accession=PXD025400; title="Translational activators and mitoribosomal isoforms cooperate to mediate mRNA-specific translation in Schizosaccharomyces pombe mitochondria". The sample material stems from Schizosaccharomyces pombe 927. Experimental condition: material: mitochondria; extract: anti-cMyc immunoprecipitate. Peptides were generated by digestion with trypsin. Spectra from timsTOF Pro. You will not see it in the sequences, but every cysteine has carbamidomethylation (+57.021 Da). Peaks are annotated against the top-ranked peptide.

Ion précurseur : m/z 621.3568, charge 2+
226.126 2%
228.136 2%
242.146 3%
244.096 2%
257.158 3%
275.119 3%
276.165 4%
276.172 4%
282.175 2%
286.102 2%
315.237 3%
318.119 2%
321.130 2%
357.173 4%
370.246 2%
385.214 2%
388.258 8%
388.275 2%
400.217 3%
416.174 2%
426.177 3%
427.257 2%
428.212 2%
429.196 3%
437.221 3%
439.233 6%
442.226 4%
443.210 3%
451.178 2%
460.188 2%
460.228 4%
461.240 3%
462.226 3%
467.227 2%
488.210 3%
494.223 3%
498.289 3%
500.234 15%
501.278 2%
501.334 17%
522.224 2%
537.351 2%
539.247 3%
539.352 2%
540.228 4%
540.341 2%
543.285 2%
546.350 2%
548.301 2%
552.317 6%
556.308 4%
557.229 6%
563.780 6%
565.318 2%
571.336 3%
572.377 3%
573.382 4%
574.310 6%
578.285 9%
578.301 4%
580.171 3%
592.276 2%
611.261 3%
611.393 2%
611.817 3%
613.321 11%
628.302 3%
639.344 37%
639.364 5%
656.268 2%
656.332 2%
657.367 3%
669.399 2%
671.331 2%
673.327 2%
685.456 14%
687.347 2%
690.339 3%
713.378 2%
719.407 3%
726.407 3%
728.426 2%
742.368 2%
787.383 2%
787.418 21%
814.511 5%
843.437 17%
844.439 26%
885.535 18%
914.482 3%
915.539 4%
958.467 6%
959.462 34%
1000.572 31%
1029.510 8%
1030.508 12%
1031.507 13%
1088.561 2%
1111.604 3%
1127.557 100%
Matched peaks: 1000.57 [y9]; 885.54 [y8]; 501.33 [y4]; 685.46 [y6]; 388.26 [y3]; 814.51 [y7]; 556.31 [y10-NH3++]; 540.23 [b5-NH3]; 357.17 [b3]; 1111.60 [y10-NH3]; 572.38 [y5]; 539.25 [b5-H2O]; 242.15 [b2]; 257.16 [y2-H2O]; 400.22 [a4]; 370.25 [y3-H2O]; 428.21 [b4]
Candidates:
1) IQDAELAILQK (prob. 99%)
Modified residues: none
Elemental formula: C55H96N14O18
Monoisotopic mass: 1240.7027 Da
Error: -2.9 ppm
Intensity explained: 20%
Residues the ladder does not order: I1-Q2, L9-K11